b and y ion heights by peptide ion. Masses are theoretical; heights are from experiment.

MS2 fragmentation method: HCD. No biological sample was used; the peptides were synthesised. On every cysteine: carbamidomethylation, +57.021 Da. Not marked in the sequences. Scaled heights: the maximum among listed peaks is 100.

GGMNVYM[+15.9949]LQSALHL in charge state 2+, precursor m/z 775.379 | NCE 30
132.102 15 y1
246.091 44 b3
269.161 68 y2
360.134 45 b4
382.245 12 y3
453.282 13 y4
459.202 33 b5
540.314 37 y5
546.281 10 y9++
652.837 8 y11++
668.373 19 y6
781.457 40 y7
928.492 43 y8
1091.555 100 y9
1190.624 24 y10

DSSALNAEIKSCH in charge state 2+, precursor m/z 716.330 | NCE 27
156.077 60 y1
203.066 9 b2
290.098 13 b3
316.107 12 y2
361.135 52 b4
403.139 38 y3
422.703 2 y7++
474.219 30 b5
479.724 18 y8++
531.234 44 y4
536.266 34 y9++
571.785 25 y10++
588.262 9 b6
615.301 38 y11++
644.318 33 y5
658.817 28 y12++
659.299 27 b7
773.361 42 y6
788.342 9 b8
844.398 55 y7
901.426 7 b9
958.441 100 y8
1071.525 35 y9
1116.553 4 b11
1142.562 6 y10
1229.594 3 y11
1276.584 9 b12

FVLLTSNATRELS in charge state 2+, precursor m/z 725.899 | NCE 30
106.050 2 y1
247.144 100 b2
360.228 61 b3
473.312 7 b4
489.746 1 y9++
504.278 7 y4
574.360 4 b5
602.830 3 y11++
605.325 13 y5
616.835 8 b11++
673.377 2 b12++
676.362 12 y6
790.405 16 y7
846.472 3 b8
877.437 46 y8
978.485 89 y9
1091.569 43 y10
1103.621 5 b10
1204.653 36 y11
1232.663 14 b11

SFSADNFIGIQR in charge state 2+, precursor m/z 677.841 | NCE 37
175.119 34 y1
235.108 55 b2
303.178 25 y2
322.140 14 b3
416.262 9 y3
473.283 100 y4
508.204 3 b5
586.367 66 y5
733.436 37 y6
769.315 1 b7
847.478 60 y7
962.505 44 y8
1033.542 31 y9
1120.575 65 y10

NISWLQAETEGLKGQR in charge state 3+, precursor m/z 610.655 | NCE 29
175.119 4 y1
228.134 30 b2
315.166 7 b3
360.199 11 y3
444.749 2 y8++
501.246 2 b4
509.270 3 y9++
544.788 14 y10++
608.818 27 y11++
614.330 3 b5
658.399 8 y6
665.360 46 y12++
758.399 26 y13++
787.442 6 y7
801.915 100 y14++
858.457 4 y15++
888.490 12 y8
1017.532 11 y9
1088.569 19 y10
1216.628 9 y11
1329.712 4 y12

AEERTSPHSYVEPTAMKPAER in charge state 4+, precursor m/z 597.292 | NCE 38
175.119 20 y1
201.087 4 b2
236.629 7 y4++
300.677 4 y5++
304.162 1 y2
337.659 2 b6++
375.199 7 y3
386.185 2 b7++
454.715 14 b8++
472.251 100 y4
486.231 2 b4
498.231 32 b9++
500.766 11 y9++
565.287 3 y10++
579.762 19 b10++
587.278 1 b5
600.346 19 y5
614.821 1 y11++
629.297 19 b11++
674.310 20 b6
693.818 37 b12++
731.387 18 y6
742.344 4 b13++
771.363 4 b7
772.374 1 y20+++
792.868 2 b14++
802.424 12 y7
903.472 6 y8
908.422 7 b8
995.454 3 b9
1000.524 14 y9
1129.567 4 y10
1158.517 2 b10
1257.586 3 b11
1386.628 8 b12

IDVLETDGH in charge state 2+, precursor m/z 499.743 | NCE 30
156.077 30 y1
213.098 35 y2
229.118 100 b2
328.125 19 y3
328.187 57 b3
385.688 6 y7++
429.173 44 y4
558.215 73 y5
671.299 98 y6
770.368 65 y7
885.395 60 y8

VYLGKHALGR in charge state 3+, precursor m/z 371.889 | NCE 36
175.119 51 y1
232.140 11 y2
263.139 6 b2
277.164 62 y5++
341.211 4 y6++
345.224 31 y3
369.722 15 y7++
385.221 8 b7++
416.262 100 y4
426.264 13 y8++
553.320 88 y5
681.415 7 y6
698.398 2 b6
738.437 47 y7
851.521 4 y8

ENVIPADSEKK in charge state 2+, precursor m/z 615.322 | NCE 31
147.113 3 y1
244.093 25 b2
275.208 3 y2
343.161 39 b3
387.703 5 y7++
456.245 3 b4
491.282 4 y4
606.309 6 y5
677.346 3 y6
774.399 100 y7
887.483 18 y8
986.552 6 y9

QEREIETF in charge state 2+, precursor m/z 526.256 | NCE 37
166.086 100 y1
258.108 2 b2
267.134 43 y2
272.130 3 b4++
328.672 2 b5++
393.193 3 b6++
414.210 9 b3
443.717 2 b7++
543.252 36 b4
656.336 26 b5
785.379 80 b6
794.404 5 y6
886.427 12 b7
923.447 3 y7

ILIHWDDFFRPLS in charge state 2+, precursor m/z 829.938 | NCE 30
110.071 31 imm(H)
227.175 34 b2
316.187 11 y3
340.259 3 b3
472.288 7 y4
477.318 23 b4
591.783 2 y9++
619.356 7 y5
660.312 100 y10++
663.398 7 b5
672.348 9 b10++
716.854 24 y11++
720.875 2 b11++
766.425 19 y6
773.396 10 y12++
777.417 7 b12++
778.425 4 b6
881.452 17 y7
893.452 5 b7
996.479 38 y8
1182.558 81 y9
1187.588 2 b9
1319.617 29 y10
1343.690 2 b10
1432.701 9 y11

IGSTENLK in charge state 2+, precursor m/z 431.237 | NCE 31
147.113 5 y1
171.113 18 b2
258.145 2 b3
260.197 7 y2
374.240 13 y3
503.282 7 y4
602.278 6 b6
604.330 10 y5
691.362 28 y6
748.384 100 y7

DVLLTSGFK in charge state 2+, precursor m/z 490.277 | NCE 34
147.113 17 y1
215.103 60 b2
294.181 11 y2
328.187 15 b3
351.203 16 y3
383.229 2 y7++
438.235 25 y4
539.282 72 y5
652.366 72 y6
765.451 100 y7

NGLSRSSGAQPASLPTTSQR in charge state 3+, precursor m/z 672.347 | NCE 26
345.182 23 y6++
479.739 15 b10++
528.265 12 b11++
529.285 38 y10++
563.784 15 b12++
607.300 12 b13++
689.358 100 y6
802.442 12 y7
830.411 15 b9
889.474 27 y8
958.470 69 b10
960.511 12 y9
1057.564 38 y10